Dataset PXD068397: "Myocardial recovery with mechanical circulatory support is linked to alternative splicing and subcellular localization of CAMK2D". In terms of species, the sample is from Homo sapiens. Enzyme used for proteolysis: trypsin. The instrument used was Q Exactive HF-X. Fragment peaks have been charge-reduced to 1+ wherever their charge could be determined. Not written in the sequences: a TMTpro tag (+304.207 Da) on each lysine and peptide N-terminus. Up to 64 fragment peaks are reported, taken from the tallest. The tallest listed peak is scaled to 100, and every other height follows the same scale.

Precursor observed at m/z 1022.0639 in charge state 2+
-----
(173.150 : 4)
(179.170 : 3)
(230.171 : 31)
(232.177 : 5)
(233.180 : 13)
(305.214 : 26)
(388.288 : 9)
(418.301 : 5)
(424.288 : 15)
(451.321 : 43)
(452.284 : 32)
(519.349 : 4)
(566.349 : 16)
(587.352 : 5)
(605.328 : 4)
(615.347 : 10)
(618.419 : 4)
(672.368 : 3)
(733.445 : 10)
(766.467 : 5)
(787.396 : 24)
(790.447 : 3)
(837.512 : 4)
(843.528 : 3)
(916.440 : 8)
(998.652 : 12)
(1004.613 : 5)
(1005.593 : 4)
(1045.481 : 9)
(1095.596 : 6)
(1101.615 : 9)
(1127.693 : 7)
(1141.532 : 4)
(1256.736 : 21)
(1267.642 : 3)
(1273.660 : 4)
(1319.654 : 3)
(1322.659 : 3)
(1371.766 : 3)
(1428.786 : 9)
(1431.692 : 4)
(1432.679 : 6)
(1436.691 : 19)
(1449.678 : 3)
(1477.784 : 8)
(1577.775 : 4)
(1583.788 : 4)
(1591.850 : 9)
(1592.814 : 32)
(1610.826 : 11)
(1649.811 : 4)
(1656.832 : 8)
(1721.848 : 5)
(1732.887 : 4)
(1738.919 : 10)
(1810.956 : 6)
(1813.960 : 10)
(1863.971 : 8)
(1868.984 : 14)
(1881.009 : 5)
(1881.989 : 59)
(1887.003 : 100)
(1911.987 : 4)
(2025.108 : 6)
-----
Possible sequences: {"FYGDEEKDK": "99%"}
PTMs: only the fixed ones
Matched intensity: 40%
Bonds covered: 8 of 8
Protein's organism: Homo sapiens
Neutral mass: 2042.113 Da
Fragment ions: 451.321 y1 | 452.284 b1 | 1592.814 b8 | 305.214 intact tag | 787.396 b4 | 1256.736 y5 | 566.349 y2 | 424.288 a1 | 998.652 y3 | 615.347 b2 | 1591.850 y8 | 1428.786 y7 | 1045.481 b6 | 1477.784 b7 | 916.440 b5 | 1127.693 y4 | 587.352 a2 | 672.368 b3 | 1371.766 y6